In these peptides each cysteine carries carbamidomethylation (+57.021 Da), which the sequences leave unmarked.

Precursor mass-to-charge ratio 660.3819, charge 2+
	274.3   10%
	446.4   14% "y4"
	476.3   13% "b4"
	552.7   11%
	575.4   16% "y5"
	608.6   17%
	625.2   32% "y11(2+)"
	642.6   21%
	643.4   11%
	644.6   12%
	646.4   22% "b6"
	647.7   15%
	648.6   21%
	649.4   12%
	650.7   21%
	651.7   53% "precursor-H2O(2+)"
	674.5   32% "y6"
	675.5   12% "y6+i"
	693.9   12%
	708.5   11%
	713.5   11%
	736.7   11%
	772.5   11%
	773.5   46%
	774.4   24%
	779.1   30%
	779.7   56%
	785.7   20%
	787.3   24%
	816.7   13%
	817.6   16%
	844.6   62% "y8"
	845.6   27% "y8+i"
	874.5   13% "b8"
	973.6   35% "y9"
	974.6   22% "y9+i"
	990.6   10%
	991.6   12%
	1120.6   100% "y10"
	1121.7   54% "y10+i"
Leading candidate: AKFEGIVESLVK
How sure: firm
PTMs: none
Mass error: -0.3 ppm
Cleavages seen: 7 of 11
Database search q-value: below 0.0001
Order not fixed by the main ion series: G5-I6, S9-K12

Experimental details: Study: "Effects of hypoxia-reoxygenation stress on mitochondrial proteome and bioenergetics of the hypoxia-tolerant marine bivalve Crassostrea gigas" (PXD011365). The sample is from Magallana gigas. Conditions of this sample: material: gill mitochondria; extract: phosphoprotein-enriched mitochondrial proteins. Enzymatic digestion was performed using trypsin. Fragment m/z values are accurate only to about 0.5.